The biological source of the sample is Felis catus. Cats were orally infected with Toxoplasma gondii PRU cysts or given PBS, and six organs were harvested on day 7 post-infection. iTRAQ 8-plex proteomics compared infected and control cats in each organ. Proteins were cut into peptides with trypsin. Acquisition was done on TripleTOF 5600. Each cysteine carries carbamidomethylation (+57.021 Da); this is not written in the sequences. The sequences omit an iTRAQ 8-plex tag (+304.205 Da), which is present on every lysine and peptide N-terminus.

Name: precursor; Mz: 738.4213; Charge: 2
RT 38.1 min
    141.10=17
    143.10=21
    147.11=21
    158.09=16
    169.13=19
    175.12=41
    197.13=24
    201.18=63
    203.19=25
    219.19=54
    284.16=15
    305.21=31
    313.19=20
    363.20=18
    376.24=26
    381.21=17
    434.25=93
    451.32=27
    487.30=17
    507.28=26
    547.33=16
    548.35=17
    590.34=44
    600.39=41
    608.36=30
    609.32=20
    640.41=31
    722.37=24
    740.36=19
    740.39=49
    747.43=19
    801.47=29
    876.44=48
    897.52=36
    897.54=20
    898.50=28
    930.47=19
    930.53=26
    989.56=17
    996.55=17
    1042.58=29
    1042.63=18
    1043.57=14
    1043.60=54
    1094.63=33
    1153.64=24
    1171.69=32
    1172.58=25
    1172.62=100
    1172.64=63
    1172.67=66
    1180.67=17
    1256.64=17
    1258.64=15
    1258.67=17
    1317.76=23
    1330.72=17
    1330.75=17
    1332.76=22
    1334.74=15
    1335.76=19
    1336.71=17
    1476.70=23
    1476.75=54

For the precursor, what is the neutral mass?
By the relation M = (m/z − 1.00728) × 2, M is 1474.828 Da.

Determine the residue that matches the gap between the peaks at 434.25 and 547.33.
The gap comes to 113.08. The residue that fits is leucine or isoleucine (L/I), residue mass 113.08.

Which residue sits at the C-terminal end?
Arginine (R)

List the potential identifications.
EIEAEIQALR, probability 99%

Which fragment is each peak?
434.25: b1+; 175.12: y1+; 600.39: y5+; 1042.58: y9+; 747.43: b4+; 989.56: b6+; 487.30: y4+; 547.33: b2+; 158.09: y1-NH3+

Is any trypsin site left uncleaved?
There are none.